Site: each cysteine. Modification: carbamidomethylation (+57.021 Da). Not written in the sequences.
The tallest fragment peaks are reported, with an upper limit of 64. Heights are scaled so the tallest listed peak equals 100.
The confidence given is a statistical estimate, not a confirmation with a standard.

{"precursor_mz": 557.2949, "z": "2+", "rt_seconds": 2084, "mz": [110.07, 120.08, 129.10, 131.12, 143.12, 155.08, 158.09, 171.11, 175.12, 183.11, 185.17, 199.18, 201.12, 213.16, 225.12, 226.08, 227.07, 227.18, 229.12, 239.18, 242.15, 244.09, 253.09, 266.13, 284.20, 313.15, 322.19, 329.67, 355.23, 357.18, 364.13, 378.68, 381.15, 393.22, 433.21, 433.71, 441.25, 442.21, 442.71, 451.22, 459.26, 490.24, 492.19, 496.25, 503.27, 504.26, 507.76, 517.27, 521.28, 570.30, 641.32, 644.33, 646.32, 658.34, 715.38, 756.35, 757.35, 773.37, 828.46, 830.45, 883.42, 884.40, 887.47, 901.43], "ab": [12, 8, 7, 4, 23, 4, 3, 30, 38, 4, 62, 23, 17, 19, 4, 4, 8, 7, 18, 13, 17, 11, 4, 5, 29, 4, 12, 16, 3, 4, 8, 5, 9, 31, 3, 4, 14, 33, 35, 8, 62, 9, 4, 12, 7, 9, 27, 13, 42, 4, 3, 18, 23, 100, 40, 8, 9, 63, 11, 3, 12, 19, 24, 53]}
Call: VLQDHQAFR
Certainty: 99%
Modifications: none
Molecular formula: C49H76N16O14
Explained intensity: 58%
Organism: Homo sapiens
Fragment ions: 175.12 = y1 | 322.19 = y2 | 393.22 = y3 | 521.28 = y4 | 658.34 = y5 | 329.67 = y5 2+ | 773.37 = y6 | 901.43 = y7 | 451.22 = y7 2+ | 507.76 = y8 2+ | 213.16 = b2 | 158.09 = y1-NH3 | 503.27 = y4-H2O | 504.26 = y4-NH3 | 641.32 = y5-NH3 | 883.42 = y7-H2O | 884.40 = y7-NH3 | 442.21 = y7-H2O 2+ | 442.71 = y7-NH3 2+ | 185.17 = a2 | 242.15 = internal LQ | 244.09 = internal QD | 253.09 = internal DH | 266.13 = internal HQ | 357.18 = internal LQD | 381.15 = internal QDH | 110.07 = immonium H | 120.08 = immonium F

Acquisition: Sample species: Homo sapiens. Note that fragmentation was by HCD.